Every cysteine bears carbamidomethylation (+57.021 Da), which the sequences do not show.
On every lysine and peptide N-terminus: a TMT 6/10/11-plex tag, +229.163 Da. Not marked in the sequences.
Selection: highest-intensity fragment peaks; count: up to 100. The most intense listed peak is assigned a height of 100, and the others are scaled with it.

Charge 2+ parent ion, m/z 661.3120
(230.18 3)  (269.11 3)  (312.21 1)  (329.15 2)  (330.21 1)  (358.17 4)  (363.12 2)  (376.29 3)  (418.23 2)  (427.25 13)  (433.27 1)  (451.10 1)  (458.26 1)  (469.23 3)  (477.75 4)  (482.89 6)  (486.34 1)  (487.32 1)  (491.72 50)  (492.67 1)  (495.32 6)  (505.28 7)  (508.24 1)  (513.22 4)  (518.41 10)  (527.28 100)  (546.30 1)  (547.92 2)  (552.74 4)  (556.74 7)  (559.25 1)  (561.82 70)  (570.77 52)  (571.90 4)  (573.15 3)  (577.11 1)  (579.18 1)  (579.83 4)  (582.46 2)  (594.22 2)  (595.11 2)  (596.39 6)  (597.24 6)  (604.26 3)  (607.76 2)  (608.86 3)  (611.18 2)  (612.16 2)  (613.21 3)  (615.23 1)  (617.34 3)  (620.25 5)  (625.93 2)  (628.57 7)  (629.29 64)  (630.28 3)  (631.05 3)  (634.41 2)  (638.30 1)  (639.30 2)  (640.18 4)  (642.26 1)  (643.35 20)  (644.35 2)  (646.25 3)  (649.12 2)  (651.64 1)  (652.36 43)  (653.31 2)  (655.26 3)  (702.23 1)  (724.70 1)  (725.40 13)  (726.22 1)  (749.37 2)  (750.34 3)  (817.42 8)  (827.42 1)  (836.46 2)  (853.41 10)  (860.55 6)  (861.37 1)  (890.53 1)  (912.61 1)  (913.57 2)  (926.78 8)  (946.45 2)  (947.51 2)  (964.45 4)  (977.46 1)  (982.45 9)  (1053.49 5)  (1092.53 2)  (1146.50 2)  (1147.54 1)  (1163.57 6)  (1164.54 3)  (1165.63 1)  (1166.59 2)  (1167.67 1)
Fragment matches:
ion	m/z
y2	269.11
b1	358.17
b5++	427.25
y4	469.23
b6++	491.72
b2	495.32
b7-H2O++	518.41
b7++	527.28
b8-H2O++	561.82
b8++	570.77
b3	596.39
y5	597.24
precursor-H2O++	652.36
b4	725.40
b4 isotope	726.22
b5	853.41
y8-H2O	946.45
y8-H2O isotope	947.51
b6	982.45
b7	1053.49
Candidates:
  QHTEQEASY, 99%
Modifications: only the fixed ones; Theoretical neutral mass: 1320.6149 Da; Precursor mass error: -4.1 ppm; Matched intensity: 59%; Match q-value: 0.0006; Precursor neutral mass: 1320.609 Da; Order not fixed by the main ion series: none

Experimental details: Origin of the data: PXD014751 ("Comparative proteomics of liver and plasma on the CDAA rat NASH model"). Sample from Rattus norvegicus. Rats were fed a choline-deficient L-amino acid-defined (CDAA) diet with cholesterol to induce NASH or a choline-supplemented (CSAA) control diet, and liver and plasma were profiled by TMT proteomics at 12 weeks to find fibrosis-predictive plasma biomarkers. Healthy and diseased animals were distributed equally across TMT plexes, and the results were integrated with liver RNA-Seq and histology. The sample: strain: Han Wistar (RjHan:WI); time: 12 weeks on diet; diet: CDAA and CSAA animals mixed in one TMT plex. Digestion was done with trypsin. The peptide ions were fragmented by CID; the mass spectrometer was Orbitrap Fusion Lumos. The fragment scans are low resolution (about ±0.5 m/z).